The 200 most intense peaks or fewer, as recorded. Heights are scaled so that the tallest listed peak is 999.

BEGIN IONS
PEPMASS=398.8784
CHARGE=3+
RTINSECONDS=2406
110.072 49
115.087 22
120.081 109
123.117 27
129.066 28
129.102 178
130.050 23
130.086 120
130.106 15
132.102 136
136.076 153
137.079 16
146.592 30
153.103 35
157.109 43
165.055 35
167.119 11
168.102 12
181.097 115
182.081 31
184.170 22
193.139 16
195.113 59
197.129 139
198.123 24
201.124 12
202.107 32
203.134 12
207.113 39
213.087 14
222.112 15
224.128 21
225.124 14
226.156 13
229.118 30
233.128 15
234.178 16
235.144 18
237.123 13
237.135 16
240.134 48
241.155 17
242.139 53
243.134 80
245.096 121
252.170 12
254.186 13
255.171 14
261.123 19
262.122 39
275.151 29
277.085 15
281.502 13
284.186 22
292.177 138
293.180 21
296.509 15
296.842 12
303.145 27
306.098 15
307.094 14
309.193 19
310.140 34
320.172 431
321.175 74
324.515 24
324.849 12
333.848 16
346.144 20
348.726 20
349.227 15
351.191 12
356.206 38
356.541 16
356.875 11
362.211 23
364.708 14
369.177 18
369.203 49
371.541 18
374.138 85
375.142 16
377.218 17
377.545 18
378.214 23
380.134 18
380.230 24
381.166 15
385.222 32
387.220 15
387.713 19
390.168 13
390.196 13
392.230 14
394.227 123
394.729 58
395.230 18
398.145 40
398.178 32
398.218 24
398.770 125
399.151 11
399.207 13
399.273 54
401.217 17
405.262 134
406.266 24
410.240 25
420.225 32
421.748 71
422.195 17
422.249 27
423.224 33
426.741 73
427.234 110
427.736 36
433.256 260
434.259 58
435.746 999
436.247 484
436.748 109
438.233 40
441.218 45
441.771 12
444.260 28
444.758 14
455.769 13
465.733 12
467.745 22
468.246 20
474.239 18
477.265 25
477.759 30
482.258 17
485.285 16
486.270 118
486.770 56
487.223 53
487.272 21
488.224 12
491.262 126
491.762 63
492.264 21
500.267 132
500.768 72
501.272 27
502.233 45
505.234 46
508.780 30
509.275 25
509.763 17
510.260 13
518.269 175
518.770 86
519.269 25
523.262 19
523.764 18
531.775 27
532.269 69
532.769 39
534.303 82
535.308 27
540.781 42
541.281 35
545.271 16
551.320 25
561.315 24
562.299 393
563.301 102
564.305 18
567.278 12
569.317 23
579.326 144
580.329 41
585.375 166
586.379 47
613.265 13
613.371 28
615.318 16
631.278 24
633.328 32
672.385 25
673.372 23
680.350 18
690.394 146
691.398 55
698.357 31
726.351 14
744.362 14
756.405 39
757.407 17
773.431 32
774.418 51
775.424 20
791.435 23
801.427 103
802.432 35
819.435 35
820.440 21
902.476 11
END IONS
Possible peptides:
1. RYLEKPM[Oxidation]EI: 99%
Elemental formula: C53H87N13O16S
Calculated mass: 1193.6114 Da
Precursor mass error: +1.6 ppm
Share of listed intensity explained: 31%
Cleavages seen: 7 of 8
Protein match: Signal transducer and activator of transcription 3 (STAT3, P40763)
Residues: 93-101
Organism: Homo sapiens
Annotated peaks:
| m/z | ion |
|---|---|
| 132.102 | y1 +I |
| 505.234 | y4 +PM[Oxidation]E |
| 633.328 | y5 +K |
| 438.233 | y7++ +LE |
| 320.172 | b2 +RY |
| 433.256 | b3 +L |
| 562.299 | b4 +E |
| 690.394 | b5 +K |
| 394.227 | b6++ +P |
| 467.745 | b7++ +M[Oxidation] |
| 532.269 | b8++ +E |
| 243.134 | y2-H2O |
| 390.168 | y3-H2O |
| 487.223 | y4-H2O |
| 615.318 | y5-H2O |
| 744.362 | y6-H2O |
| 303.145 | b2-NH3 |
| 545.271 | b4-NH3 |
| 672.385 | b5-H2O |
| 673.372 | b5-NH3 |
| 385.222 | b6-H2O++ |
| 523.262 | b8-H2O++ |
| 292.177 | a2 |
| 405.262 | a3 |
| 534.303 | a4 |
| 377.545 | precursor-CH4SO+++ |
| 374.138 | internal-PM[Oxidation]E |
| 502.233 | internal-EKPM[Oxidation] |
| 136.076 | imm. Y |
| 137.079 | imm. Y 13C |
| 293.180 | a2 13C |
| 321.175 | b2 13C |
| 375.142 | internal-PM[Oxidation]E 13C |
| 394.729 | b6++ 13C |
| 395.230 | b6++ 13C2 |
| 406.266 | a3 13C |
| 434.259 | b3 13C |
| 468.246 | b7++ 13C |
| 488.224 | y4-H2O 13C |
| 523.764 | b8-H2O++ 13C |
| 532.769 | b8++ 13C |
| 535.308 | a4 13C |
| 563.301 | b4 13C |
| 564.305 | b4 13C2 |
| 691.398 | b5 13C |

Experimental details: Derived from Homo sapiens. Recorded for this sample: extract: HLA-I bound peptides (immunoprecipitation). The peptides under study were measured in the absence of a protease digestion step. Acquired on Orbitrap Fusion Lumos with HCD.